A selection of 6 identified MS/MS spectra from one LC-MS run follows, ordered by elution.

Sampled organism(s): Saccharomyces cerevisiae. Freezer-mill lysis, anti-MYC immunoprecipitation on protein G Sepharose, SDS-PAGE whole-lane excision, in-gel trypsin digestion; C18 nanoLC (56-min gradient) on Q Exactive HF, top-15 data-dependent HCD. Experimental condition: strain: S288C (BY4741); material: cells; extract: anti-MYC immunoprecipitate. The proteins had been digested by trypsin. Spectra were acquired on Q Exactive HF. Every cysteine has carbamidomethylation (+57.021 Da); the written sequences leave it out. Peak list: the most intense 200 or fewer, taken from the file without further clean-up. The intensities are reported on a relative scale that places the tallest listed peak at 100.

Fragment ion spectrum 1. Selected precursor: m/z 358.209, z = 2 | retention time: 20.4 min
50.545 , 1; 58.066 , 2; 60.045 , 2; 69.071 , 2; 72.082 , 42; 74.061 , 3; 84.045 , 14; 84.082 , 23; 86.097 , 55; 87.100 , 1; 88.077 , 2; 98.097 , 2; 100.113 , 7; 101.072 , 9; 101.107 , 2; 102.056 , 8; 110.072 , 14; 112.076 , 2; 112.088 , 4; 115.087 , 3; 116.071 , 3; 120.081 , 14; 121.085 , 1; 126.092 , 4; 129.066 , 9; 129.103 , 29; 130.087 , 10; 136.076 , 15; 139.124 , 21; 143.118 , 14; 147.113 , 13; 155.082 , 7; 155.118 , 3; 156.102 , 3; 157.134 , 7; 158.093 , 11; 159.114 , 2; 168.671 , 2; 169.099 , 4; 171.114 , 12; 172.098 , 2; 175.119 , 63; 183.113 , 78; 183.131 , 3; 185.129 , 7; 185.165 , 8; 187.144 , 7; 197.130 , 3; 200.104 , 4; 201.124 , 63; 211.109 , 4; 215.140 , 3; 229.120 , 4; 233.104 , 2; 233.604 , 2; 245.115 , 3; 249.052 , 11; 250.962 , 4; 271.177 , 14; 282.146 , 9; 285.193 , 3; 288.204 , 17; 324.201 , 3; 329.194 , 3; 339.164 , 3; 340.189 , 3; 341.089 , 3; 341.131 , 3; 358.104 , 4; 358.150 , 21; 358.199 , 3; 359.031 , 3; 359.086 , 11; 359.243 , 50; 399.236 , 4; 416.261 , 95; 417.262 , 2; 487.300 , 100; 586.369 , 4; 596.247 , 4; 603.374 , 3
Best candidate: EVAGAIR
Match confidence: near certain
Could also be: none
Share of listed intensity explained: 57%
Order taken from the database: G4-A5
Fragment assignments: 72.082 is immonium V; 84.045 is immonium E-H2O; 86.097 is immonium L/I; 87.100 is immonium L/I M+1; 101.072 is internal-AG-CO; 102.056 is a1+; 112.088 is immonium R-NH3; 129.066 is internal-AG; 143.118 is internal-VA-CO; 157.134 is internal-AI-CO; 158.093 is y1-NH3+; 171.114 is internal-VA; 175.119 is y1+; 185.129 is internal-AI; 200.104 is internal-AGA; 201.124 is a2+; 211.109 is b2-H2O+; 229.120 is b2+; 271.177 is y2-NH3+; 282.146 is b3-H2O+; 288.204 is y2+; 339.164 is b4-H2O+; 399.236 is y4-NH3+; 416.261 is y4+; 417.262 is y4+ M+1; 487.300 is y5+; 586.369 is y6+

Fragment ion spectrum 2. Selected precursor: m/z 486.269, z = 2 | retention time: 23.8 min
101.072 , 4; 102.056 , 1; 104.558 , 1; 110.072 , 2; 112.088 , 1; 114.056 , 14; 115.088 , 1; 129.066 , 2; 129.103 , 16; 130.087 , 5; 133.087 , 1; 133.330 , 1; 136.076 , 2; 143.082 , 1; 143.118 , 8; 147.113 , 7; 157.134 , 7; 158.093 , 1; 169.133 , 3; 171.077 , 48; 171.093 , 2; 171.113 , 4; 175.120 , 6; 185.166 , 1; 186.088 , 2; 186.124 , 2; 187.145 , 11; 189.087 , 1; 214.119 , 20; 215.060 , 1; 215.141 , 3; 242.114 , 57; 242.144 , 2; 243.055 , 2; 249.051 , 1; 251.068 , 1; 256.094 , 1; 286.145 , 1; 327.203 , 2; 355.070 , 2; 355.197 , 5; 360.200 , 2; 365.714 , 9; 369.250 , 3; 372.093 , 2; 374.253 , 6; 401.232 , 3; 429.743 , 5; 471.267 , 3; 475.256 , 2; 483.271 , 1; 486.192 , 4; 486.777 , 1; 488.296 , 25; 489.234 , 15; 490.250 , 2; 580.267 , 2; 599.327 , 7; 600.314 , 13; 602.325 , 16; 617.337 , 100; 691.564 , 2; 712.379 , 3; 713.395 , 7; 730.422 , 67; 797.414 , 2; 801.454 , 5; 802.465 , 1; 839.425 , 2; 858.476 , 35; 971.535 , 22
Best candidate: (+42.01)-AGAIENARK
Match confidence: near certain
Could also be: none
Share of listed intensity explained: 76%
Order taken from the database: A7-R8
Fragment assignments: 101.072 is internal-GA-CO; 102.056 is immonium E; 112.088 is immonium R-NH3; 114.056 is b1+; 129.066 is internal-GA; 129.103 is y1-H2O+; 130.087 is y1-NH3+; 143.082 is a2+; 147.113 is y1+; 158.093 is internal-NA-CO; 171.077 is b2+; 186.088 is internal-NA; 214.119 is a3+; 242.114 is b3+; 327.203 is a4+; 355.197 is b4+; 365.714 is y6++; 374.253 is y3+; 401.232 is y7++; 429.743 is y8++; 471.267 is y4-NH3+; 488.296 is y4+; 580.267 is b6-H2O+; 599.327 is y5-H2O+; 600.314 is y5-NH3+; 617.337 is y5+; 713.395 is y6-NH3+; 730.422 is y6+; 801.454 is y7+; 858.476 is y8+

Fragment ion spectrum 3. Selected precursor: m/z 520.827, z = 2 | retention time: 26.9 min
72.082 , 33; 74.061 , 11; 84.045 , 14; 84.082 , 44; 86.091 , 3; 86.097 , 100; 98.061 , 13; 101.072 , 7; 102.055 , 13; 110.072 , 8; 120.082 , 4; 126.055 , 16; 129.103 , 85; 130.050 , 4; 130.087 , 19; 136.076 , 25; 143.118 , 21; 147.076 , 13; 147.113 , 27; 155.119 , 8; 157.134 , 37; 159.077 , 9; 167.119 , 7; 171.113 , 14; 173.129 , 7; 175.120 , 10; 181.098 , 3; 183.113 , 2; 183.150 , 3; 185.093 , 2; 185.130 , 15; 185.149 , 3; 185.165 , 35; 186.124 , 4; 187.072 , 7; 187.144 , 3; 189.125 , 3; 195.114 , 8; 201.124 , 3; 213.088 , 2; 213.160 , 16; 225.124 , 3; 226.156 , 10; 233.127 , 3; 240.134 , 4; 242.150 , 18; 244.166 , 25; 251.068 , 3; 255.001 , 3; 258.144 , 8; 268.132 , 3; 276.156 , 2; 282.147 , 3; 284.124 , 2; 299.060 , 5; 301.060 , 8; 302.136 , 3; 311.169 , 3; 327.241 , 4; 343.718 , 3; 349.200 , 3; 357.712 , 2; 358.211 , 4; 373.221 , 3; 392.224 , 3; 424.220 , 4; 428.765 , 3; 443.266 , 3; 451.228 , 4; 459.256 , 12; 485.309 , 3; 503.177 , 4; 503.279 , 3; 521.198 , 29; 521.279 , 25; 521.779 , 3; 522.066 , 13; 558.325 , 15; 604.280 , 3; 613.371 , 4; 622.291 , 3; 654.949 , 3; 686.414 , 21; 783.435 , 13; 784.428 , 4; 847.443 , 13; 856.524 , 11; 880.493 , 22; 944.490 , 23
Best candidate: ALGIKVTNPK
Match confidence: near certain
Could also be: none
Share of listed intensity explained: 49%
Order taken from the database: none
Fragment assignments: 72.082 is immonium V; 74.061 is immonium T; 84.082 is immonium K-NH3; 86.097 is immonium L/I; 129.103 is y1-H2O+; 130.087 is y1-NH3+; 147.113 is y1+; 157.134 is a2+; 167.119 is b2-H2O+; 185.130 is b2+; 226.156 is y2-H2O+; 242.150 is b3+; 244.166 is y2+; 343.718 is y6++; 358.211 is y3+; 428.765 is y8++; 459.256 is y4+; 485.309 is y9++; 558.325 is y5+; 686.414 is y6+; 856.524 is y8+

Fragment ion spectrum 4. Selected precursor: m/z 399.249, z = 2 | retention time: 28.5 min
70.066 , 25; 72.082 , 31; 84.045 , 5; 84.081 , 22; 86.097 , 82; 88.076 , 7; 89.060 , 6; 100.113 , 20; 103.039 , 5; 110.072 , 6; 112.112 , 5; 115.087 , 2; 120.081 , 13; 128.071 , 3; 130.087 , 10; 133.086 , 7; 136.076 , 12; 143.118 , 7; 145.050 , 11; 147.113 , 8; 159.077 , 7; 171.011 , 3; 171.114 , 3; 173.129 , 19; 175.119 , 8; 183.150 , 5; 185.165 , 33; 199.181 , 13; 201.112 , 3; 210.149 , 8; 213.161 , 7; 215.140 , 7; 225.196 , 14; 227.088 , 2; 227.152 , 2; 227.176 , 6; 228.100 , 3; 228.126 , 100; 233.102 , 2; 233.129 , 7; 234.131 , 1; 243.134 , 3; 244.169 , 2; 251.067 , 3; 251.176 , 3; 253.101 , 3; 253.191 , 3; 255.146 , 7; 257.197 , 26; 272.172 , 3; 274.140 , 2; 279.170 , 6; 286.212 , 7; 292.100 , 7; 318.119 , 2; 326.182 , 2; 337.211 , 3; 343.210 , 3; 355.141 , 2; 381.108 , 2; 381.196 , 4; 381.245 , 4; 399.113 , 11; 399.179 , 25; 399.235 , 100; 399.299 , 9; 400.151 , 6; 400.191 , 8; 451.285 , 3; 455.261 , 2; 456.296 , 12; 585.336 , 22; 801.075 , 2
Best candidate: VIEIAPR
Match confidence: near certain
Could also be: none
Share of listed intensity explained: 29%
Order taken from the database: V1-I2
Fragment assignments: 70.066 is immonium P; 72.082 is immonium V; 84.045 is immonium E-H2O; 86.097 is immonium L/I; 175.119 is y1+; 185.165 is a2+; 213.161 is b2+; 255.146 is y2-NH3+; 272.172 is y2+; 326.182 is y3-NH3+; 343.210 is y3+; 456.296 is y4+; 585.336 is y5+

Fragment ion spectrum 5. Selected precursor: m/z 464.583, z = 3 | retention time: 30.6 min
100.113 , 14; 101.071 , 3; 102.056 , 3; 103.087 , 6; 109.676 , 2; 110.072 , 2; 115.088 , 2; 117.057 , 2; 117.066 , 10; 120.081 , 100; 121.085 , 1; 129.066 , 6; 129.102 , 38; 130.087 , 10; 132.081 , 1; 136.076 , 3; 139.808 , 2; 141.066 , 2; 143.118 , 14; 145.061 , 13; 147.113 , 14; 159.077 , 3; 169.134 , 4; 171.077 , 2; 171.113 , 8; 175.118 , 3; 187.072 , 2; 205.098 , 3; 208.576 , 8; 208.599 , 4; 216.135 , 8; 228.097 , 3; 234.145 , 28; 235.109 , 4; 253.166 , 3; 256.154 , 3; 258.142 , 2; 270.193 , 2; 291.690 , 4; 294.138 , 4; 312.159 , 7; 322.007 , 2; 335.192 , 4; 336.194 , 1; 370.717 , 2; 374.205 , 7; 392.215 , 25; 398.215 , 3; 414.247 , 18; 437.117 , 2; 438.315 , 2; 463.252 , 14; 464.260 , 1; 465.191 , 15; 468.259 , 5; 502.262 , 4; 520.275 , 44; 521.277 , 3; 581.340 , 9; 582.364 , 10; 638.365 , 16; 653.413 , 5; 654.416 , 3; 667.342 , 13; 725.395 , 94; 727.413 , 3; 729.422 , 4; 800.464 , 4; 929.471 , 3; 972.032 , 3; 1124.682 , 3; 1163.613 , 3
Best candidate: SGLRPVDFGAGTSK
Match confidence: near certain
Could also be: none
Share of listed intensity explained: 72%
Order taken from the database: S1-G2, V6-D7
Fragment assignments: 101.071 is internal-GA-CO; 117.066 is a2+; 120.081 is immonium F; 121.085 is immonium F M+1; 129.066 is internal-GA; 129.102 is y1-H2O+; 130.087 is y1-NH3+; 141.066 is internal-GT-H2O; 143.118 is internal-GL-CO; 145.061 is b2+; 147.113 is y1+; 159.077 is internal-GT; 171.113 is internal-GL; 205.098 is internal-FG; 216.135 is y2-H2O+; 234.145 is y2+; 256.154 is b5++; 258.142 is b3+; 270.193 is internal-LR; 335.192 is y3+; 336.194 is y3+ M+1; 374.205 is y4-H2O+; 392.215 is y4+; 414.247 is b4+; 468.259 is internal-RPVD; 502.262 is y6-H2O+; 520.275 is y6+; 521.277 is y6+ M+1; 667.342 is y7+; 725.395 is b7+; 929.471 is b9+

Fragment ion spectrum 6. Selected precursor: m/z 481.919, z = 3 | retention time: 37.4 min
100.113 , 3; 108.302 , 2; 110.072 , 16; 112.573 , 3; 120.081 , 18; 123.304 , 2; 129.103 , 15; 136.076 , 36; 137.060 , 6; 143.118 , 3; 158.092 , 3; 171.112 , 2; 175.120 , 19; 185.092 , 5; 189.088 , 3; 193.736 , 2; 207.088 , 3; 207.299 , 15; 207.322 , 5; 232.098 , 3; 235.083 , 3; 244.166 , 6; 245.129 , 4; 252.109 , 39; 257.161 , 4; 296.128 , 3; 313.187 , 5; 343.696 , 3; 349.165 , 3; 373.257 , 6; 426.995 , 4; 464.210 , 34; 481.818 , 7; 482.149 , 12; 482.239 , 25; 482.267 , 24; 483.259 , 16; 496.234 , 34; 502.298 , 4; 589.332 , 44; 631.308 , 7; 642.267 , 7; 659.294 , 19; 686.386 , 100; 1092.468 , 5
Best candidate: HNPFYVPSEVVR
Match confidence: near certain
Could also be: none
Share of listed intensity explained: 63%
Order taken from the database: H1-N2
Fragment assignments: 110.072 is immonium H; 120.081 is immonium F; 136.076 is immonium Y; 158.092 is y1-NH3+; 175.120 is y1+; 185.092 is internal-PS; 235.083 is b2-NH3+; 245.129 is internal-PF; 252.109 is b2+; 257.161 is y2-NH3+; 343.696 is y6++; 349.165 is b3+; 373.257 is y3+; 496.234 is b4+; 502.298 is y4+; 589.332 is y5+; 642.267 is b5-NH3+; 659.294 is b5+; 686.386 is y6+